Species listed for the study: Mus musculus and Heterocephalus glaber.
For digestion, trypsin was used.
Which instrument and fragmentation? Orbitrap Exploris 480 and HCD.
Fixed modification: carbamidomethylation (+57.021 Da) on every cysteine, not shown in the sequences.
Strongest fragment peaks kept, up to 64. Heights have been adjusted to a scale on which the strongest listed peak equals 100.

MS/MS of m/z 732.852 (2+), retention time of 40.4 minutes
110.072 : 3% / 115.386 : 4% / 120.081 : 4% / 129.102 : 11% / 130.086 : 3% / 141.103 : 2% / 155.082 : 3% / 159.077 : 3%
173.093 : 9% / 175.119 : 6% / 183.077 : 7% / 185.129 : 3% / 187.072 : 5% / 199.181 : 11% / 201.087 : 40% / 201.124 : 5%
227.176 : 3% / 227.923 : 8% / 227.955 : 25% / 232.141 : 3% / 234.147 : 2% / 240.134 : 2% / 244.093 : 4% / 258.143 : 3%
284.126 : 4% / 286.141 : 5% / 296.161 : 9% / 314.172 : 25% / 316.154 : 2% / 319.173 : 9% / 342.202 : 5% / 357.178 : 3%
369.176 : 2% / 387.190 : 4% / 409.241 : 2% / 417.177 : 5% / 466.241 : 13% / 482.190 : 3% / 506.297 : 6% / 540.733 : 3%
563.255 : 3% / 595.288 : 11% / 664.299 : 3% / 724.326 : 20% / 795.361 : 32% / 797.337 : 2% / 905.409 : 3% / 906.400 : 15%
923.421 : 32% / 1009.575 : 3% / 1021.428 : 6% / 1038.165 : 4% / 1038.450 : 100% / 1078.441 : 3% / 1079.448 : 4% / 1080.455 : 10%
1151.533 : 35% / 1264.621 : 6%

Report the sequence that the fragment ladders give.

The precursor ion at m/z 732.852 carries charge 2+, so its neutral mass is 1463.689 Da.

y series, C-terminal end first, starting from the mass of water plus a proton (19.018):
y1 175.119: +156.101 = R
y2 232.141: +57.022 = G
y3 319.173: +87.032 = S
y4 466.241: +147.068 = F
y5 595.288: +129.047 = E
y6 724.326: +129.038 = E
y7 795.361: +71.035 = A
y8 923.421: +128.060 = Q
y9 1038.450: +115.029 = D
y10 1151.533: +113.083 = L/I
y11 1264.621: +113.088 = L/I
Remainder from the last y ion to MH+: 200.08 = perhaps A + E (order unknown)

For the b series, read from the N-terminus and start from a proton (1.007):
b2 201.087: +200.080 = perhaps A + E (order unknown)
b3 314.172: +113.085 = L/I

Result: <200.080>LLDQAEEFSGR, incomplete where a mass is shown. I and L are not distinguished.

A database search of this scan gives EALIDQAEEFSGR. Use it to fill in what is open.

Gap 200.080 -> EA (200.080)
Whole peptide: calculated 1463.689 Da, measured 1463.689.

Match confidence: high
Identified fragments:
immonium F: 120.081
a2: 173.093
y1: 175.119
b2-H2O: 183.077
int AL: 185.129
int LI-CO: 199.181
b2: 201.087
int LI: 227.176
y2: 232.141
int DQ: 244.093
b3-H2O: 296.161
b3: 314.172
y3: 319.173
int LID: 342.202
int IDQ: 357.178
b4-H2O: 409.241
y4: 466.241
y5: 595.288
y6: 724.326
y7: 795.361
y8-H2O: 905.409
y8-NH3: 906.400
y8: 923.421
y9-NH3: 1021.428
y9: 1038.450
y10: 1151.533
y11: 1264.621